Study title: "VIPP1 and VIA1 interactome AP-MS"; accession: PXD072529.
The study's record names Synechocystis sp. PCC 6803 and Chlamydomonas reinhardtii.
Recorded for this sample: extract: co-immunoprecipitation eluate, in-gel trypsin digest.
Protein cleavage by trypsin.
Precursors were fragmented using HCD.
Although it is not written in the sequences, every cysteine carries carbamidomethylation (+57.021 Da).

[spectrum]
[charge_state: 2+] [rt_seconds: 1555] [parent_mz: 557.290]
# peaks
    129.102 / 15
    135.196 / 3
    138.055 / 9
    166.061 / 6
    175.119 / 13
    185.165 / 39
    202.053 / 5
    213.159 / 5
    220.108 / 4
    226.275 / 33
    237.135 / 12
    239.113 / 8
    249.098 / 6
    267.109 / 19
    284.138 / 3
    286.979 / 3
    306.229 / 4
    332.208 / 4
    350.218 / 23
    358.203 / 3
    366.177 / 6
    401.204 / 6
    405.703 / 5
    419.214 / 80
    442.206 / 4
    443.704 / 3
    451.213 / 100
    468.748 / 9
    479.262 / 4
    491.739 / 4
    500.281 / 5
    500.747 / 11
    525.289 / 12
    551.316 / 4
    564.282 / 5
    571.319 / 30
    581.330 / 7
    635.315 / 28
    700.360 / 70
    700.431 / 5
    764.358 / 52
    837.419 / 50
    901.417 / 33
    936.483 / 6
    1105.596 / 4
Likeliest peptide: IVHEAM[Oxidation]IER
ID confidence: 0.99
Modifications: oxidation on M6
Calculated mass: 1112.5648 Da
Matched intensity: 84%
Backbone bonds with an ion: 6 of 8
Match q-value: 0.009
Precursor neutral mass: 1112.565 Da
Residues the ladder does not order: M6-E8
Peak labels: 451.213: y7++ | 419.214: y7-CH4SO++ | 700.360: y6-CH4SO | 764.358: y6 | 837.419: y7-CH4SO | 185.165: a2 | 901.417: y7 | 571.319: y5-CH4SO | 635.315: y5 | 350.218: b3 | 267.109: int(HE) | 175.119: y1 | 525.289: precursor-CH4SO++ | 237.135: int(VH) | 500.747: y8++ | 468.748: y8-CH4SO++ | 239.113: int(HE-CO) | 249.098: int(HE-H2O) | 366.177: int(VHE) | 936.483: y8-CH4SO | 500.281: y4-CH4SO | 213.159: b2 | 564.282: y4 | 332.208: b3-H2O | 491.739: y8-H2O++ | 442.206: y7-H2O++ | 479.262: b4